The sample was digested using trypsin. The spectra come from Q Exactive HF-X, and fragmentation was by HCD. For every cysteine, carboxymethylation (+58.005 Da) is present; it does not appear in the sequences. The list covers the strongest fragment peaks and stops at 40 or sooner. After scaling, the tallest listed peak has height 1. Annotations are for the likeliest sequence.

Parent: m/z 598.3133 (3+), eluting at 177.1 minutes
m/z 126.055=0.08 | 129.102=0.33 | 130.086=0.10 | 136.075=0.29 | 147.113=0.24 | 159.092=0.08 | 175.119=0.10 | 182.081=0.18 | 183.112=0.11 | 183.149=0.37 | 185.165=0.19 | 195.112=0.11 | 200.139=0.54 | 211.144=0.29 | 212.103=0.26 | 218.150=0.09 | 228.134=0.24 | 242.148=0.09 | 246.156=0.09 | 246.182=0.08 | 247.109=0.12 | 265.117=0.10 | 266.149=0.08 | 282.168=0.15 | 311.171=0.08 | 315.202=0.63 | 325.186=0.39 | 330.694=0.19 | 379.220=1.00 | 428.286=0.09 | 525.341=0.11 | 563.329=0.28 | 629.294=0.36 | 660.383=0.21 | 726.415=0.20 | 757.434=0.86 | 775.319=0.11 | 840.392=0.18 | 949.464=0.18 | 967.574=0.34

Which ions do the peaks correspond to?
{"y1-H2O": 129.10, "y1-NH3": 130.09, "y1": 147.11, "y2-H2O": 200.14, "y2": 218.15, "PNV internal": 311.17, "y3": 315.20, "y4": 428.29, "y5": 525.34, "b5": 629.29, "y7": 726.42, "b7": 840.39}

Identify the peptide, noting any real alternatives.
KECPIPNVQNSPIPAK, confident, 99%
Likely also present: NLPLPPPPPPR, charge 2, m/z 597.85; its peaks: y1 175.12, b2 228.13, b3 325.19, y5 563.33, y6 660.38, y7 757.43, y9 967.57